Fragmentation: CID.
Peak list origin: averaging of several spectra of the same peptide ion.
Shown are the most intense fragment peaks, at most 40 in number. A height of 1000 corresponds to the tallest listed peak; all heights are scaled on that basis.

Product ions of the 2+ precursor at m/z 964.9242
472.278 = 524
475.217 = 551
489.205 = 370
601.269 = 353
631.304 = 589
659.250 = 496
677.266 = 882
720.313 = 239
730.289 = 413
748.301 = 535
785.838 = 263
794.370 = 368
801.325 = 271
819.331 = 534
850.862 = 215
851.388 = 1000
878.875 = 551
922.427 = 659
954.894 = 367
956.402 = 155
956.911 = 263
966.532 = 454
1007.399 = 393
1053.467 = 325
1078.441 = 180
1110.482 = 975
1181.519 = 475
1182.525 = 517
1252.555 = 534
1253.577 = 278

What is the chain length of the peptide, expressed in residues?
Number of residues: 21.

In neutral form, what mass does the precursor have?
Evaluating 2 × (m/z − 1.00728) gives 1927.834 Da.

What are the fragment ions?
- y4, 475.217
- y6, 631.304
- y7, 794.370
- y8, 851.388
- y9, 922.427
- y10, 1053.467
- y11, 1110.482
- y12, 1181.519
- y13, 1252.555
- y19^2, 878.875
- b6, 489.205
- b8, 677.266
- b9, 748.301
- b10, 819.331
- b12, 1007.399
- b13, 1078.441
- b8-18, 659.250
- b9-18, 730.289
- b10-18, 801.325
- a9, 720.313
- precursor-17^2, 956.402
- precursor-17^2 13C, 956.911
- y12 13C, 1182.525
- y13 13C, 1253.577

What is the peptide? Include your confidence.
TAGMGAGMAAGMAGYGVDGQR [very high]

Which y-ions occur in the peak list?
y4, y6, y7, y8, y9, y10, y11, y12, y13 and y19.

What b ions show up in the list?
b6, b8, b9, b10, b12 and b13.